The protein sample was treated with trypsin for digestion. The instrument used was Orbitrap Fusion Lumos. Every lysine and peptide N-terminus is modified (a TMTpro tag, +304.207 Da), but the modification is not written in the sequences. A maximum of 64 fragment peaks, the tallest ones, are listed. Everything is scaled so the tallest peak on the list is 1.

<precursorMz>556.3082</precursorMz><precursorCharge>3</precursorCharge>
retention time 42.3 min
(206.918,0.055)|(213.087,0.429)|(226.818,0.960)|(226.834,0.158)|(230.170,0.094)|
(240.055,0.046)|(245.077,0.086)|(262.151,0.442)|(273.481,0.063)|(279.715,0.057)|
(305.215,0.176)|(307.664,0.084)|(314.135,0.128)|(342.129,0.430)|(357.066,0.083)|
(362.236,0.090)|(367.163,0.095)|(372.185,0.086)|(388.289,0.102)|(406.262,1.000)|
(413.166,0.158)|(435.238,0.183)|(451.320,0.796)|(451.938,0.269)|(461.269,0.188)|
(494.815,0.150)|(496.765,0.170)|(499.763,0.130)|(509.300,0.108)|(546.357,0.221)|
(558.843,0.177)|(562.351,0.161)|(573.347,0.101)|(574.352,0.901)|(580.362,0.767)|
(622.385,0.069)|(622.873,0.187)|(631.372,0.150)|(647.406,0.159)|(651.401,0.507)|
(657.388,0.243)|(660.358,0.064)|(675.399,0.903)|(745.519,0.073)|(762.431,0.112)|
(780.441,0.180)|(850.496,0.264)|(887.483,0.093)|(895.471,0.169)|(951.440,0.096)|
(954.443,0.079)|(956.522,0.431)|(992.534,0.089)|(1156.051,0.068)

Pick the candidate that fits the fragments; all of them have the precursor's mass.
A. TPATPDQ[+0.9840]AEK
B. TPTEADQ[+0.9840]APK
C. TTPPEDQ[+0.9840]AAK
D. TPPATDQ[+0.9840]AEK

The answer is TPATPDQ[+0.9840]AEK, option A. Count of matched b and y ions: 10 for A, 2 for B, 2 for C and 7 for D.

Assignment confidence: near certain, 99%
Peak assignments: 451.32 -> y1 +K, 580.36 -> y2 +E, 651.40 -> y3 +A, 780.44 -> y4 +Q[+0.9840], 895.47 -> y5 +D, 496.77 -> y6^2+ +P, 406.26 -> b1 +T, 574.35 -> b3 +PA, 675.40 -> b4 +T, 887.48 -> b6 +PD, 562.35 -> y2-H2O, 762.43 -> y4-H2O, 657.39 -> b4-H2O, 546.36 -> a3, 647.41 -> a4, 213.09 -> int(PD), 245.08 -> int(DQ[+0.9840]), 314.14 -> int(TPD), 342.13 -> int(PDQ[+0.9840]), 413.17 -> int(PDQ[+0.9840]A), 305.22 -> tag ion